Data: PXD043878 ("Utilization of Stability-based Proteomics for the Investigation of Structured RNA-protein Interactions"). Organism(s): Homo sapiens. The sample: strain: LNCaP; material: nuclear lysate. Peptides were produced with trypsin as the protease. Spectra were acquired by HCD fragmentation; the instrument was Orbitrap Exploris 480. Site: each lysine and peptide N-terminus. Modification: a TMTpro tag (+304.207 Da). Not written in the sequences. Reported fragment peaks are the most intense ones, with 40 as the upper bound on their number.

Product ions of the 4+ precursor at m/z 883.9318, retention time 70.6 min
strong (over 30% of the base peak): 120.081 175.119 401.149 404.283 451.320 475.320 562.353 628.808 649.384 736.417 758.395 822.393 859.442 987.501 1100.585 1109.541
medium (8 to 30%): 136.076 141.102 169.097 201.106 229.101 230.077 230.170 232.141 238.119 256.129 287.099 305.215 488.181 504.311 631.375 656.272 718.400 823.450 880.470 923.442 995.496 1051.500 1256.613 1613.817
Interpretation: VASSSSGN(deam)NFLSGSPASPMGDILQTPQFQM(ox)R, probability 85%
Mods: deamidation on N8 and oxidation on M30
Molecular formula: C144[13C]7H239N39[15N]2O52S2
Calculated mass: 3531.6935 Da
Precursor error: +1.3 ppm
Cleavages seen: 14 of 30
Annotated peaks: 120.08 [F immonium]; 141.10 [int. PA-CO]; 169.10 [int. PA]; 175.12 [y1]; 201.11 [int. PM-CO]; 229.10 [int. PM]; 230.08 [int. N(deam)N]; 238.12 [int. SPA-H2O]; 256.13 [int. SPA]; 287.10 [int. GN(deam)N]; 305.22 [tag ion]; 401.15 [int. PMGD]; 404.28 [b1]; 475.32 [b2]; 562.35 [b3]; 631.38 [b4-H2O]; 649.38 [b4]; 718.40 [b5-H2O]; 736.42 [b5]; 758.40 [y6-CH4SO]; 822.39 [y6]; 823.45 [b6]; 859.44 [y7-CH4SO]; 880.47 [b7]; 923.44 [y7]; 987.50 [y8-CH4SO]; 995.50 [b8]; 1051.50 [y8]; 1100.59 [y9-CH4SO]; 1109.54 [b9]; 1256.61 [b10]; 1613.82 [y14-CH4SO]